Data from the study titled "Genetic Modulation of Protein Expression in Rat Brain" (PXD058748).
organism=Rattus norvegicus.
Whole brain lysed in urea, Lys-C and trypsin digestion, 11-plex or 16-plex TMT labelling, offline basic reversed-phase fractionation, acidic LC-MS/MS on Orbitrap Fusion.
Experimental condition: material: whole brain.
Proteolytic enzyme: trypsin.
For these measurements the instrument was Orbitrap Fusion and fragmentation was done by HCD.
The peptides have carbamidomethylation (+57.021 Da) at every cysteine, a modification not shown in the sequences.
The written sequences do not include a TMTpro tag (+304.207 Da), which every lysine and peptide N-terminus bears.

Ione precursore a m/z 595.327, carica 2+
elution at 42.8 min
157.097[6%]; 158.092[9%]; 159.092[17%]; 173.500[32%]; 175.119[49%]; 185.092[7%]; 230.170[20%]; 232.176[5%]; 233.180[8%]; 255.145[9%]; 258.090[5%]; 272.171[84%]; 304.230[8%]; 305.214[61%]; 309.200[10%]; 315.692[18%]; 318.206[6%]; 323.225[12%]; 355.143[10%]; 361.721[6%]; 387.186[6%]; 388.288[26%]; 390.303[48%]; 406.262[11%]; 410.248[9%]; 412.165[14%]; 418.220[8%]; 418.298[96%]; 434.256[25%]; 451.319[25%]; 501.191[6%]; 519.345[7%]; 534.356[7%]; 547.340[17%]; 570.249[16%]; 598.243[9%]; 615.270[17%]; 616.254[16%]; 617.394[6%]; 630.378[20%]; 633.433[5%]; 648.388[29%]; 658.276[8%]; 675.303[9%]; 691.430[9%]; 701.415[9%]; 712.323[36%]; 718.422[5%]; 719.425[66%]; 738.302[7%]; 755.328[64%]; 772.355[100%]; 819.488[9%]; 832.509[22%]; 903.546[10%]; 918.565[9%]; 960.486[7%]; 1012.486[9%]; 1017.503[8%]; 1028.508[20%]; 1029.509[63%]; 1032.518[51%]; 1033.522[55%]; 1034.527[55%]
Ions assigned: 158.09 = y1-NH3; 159.09 = imm(W); 175.12 = y1; 305.21 = cleaved tag; 355.14 = internal-PPC; 390.30 = a1; 412.17 = internal-PPCG; 418.22 = y3; 418.30 = b1; 501.19 = internal-PCGW; 598.24 = internal-PPCGW; 658.28 = y5-NH3; 675.30 = y5; 755.33 = y6-NH3; 772.36 = y6
Rank 1: IPPCGWR
Probability correct: 0.90
Chemical formula: C48[13C]7H85N13[15N]2O12S; Calculated monoisotopic mass: 1188.6398 Da; Intensity explained: 35%; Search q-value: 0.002; Protein match: Ubiquitin carboxyl-terminal hydrolase (Usp5, A6ILL7); Observed mass: 1188.639 Da